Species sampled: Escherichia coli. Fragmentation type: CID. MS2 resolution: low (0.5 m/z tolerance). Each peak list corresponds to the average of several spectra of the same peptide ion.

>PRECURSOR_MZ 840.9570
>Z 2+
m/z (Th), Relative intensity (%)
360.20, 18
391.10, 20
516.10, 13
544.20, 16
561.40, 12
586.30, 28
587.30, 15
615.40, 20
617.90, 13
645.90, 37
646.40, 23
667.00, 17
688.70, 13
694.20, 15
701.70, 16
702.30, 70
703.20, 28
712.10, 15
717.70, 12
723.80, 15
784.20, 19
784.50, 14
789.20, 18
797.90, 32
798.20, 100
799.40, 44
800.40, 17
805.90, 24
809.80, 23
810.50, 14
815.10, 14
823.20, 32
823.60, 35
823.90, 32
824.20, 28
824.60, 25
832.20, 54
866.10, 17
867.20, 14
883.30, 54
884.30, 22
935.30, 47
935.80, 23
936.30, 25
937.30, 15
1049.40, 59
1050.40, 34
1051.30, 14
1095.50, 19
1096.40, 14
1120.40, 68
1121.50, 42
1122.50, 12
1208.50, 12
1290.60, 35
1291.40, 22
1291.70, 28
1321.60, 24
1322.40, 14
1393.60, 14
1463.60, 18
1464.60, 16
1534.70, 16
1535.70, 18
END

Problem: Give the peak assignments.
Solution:
360.20,y4
586.30,y6
798.20,y8
935.30,y9
1049.40,y10
1120.40,y11
1290.60,y13
645.90,y13++
702.30,y14++
391.10,b3
883.30,b8
1095.50,b10
1208.50,b11
1321.60,b12
1463.60,b14
1534.70,b15
544.20,b5-NH3
832.20,p-H2O++
884.30,b8 isotope
1050.40,y10 isotope
1096.40,b10 isotope
1121.50,y11 isotope
1291.40,y13 isotope
1322.40,b12 isotope
1464.60,b14 isotope
1535.70,b15 isotope

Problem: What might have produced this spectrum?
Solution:
1) NYLGLANHPDLIAAAK, probability 99%

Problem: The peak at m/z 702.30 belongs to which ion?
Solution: The signal at m/z 702.30 is annotated y14++: the last 14 residues (LGLANHPDLIAAAK), charge 2+.

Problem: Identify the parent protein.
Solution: 2-amino-3-ketobutyrate coenzyme A ligase (kbl, P0AB77), residues 51 to 66.

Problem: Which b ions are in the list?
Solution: b3, b8, b10, b11, b12, b14 and b15.

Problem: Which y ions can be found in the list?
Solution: y4, y6, y8, y9, y10, y11, y13 and y14.